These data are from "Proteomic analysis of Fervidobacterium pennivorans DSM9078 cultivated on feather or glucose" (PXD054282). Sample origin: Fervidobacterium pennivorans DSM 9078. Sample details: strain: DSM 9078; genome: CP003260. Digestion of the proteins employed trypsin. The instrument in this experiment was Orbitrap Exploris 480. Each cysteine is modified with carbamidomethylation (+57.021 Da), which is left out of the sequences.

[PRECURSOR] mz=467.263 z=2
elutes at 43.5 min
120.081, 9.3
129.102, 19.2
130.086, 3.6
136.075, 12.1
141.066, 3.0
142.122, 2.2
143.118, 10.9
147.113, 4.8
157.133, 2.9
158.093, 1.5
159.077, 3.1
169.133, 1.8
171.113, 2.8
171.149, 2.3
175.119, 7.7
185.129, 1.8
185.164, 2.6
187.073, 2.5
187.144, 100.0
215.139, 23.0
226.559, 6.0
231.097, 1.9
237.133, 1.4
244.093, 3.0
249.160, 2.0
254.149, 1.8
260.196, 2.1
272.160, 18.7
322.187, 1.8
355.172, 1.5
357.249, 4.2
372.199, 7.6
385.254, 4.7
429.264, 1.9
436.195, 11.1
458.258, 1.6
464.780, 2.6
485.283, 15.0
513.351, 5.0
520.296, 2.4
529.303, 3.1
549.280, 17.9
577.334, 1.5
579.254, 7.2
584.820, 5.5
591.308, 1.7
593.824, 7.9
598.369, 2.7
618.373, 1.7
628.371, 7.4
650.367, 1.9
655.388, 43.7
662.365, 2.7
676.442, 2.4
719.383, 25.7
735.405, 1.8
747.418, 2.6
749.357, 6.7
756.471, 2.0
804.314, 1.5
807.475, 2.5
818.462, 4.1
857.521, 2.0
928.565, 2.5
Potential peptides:
1) TLGIIGM[Oxidation]GR: very strong
Modified residues: oxidation on M7
Calculated mass: 932.5113 Da
Intensity explained: 62%
Cleavages seen: 5 of 8
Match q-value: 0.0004
Ions assigned: 187.144 [a2], 655.388 [y7-CH4SO], 719.383 [y7], 215.139 [b2], 272.160 [b3], 549.280 [y5], 485.283 [y5-CH4SO], 436.195 [y4], 143.118 [internal LG-CO], 175.119 [y1], 372.199 [y4-CH4SO], 171.113 [internal LG], 662.365 [y6], 598.369 [y6-CH4SO], 254.149 [b3-H2O], 458.258 [p-H2O^2+], 158.093 [y1-NH3]